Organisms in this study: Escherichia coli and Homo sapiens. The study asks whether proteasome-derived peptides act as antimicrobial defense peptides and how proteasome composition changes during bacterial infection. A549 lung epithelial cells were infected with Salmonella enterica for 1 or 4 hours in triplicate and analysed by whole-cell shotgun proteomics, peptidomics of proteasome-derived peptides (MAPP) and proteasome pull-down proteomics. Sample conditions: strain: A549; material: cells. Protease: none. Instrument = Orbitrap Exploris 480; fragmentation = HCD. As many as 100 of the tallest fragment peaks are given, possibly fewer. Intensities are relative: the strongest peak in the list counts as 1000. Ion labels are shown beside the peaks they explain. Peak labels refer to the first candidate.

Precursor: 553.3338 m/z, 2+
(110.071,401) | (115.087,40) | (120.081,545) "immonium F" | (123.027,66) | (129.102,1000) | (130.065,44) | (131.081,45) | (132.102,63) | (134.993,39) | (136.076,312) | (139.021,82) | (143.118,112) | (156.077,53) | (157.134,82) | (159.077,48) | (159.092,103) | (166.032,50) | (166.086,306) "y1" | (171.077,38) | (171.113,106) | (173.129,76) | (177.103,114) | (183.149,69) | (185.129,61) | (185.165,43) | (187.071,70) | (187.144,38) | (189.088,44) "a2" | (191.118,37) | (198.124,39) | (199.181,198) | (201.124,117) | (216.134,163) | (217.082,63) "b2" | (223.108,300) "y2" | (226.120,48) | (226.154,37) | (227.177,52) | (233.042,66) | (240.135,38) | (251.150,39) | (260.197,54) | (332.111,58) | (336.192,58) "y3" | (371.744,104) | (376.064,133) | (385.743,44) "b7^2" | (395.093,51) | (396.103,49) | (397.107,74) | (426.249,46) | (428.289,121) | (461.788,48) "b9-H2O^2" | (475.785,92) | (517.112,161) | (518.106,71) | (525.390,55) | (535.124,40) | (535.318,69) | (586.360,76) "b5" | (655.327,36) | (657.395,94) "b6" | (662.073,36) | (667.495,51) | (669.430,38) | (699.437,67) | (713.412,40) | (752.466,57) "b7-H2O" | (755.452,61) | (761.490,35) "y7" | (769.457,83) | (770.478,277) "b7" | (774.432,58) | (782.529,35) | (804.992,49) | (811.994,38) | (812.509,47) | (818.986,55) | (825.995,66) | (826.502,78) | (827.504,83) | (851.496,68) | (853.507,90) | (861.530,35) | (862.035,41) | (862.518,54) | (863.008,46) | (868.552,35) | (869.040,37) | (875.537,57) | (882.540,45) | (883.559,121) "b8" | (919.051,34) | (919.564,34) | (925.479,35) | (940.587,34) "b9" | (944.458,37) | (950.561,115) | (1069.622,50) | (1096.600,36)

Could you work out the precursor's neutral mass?
Applying (m/z − 1.00728) × 2 yields 1104.653 Da.

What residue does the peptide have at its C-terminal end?
Phenylalanine, F.

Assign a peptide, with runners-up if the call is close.
TDKKIAILGF - almost certain, 99%

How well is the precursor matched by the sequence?
m/z calculated: 553.3344. Resulting error: -1.1 ppm.

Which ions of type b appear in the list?
b2, b5, b6, b7, b8 and b9.

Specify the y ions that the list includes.
y1, y2, y3 and y7.

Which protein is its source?
UDP-glucose 6-dehydrogenase (UGDH, O60701, Homo sapiens), residues 327 to 336.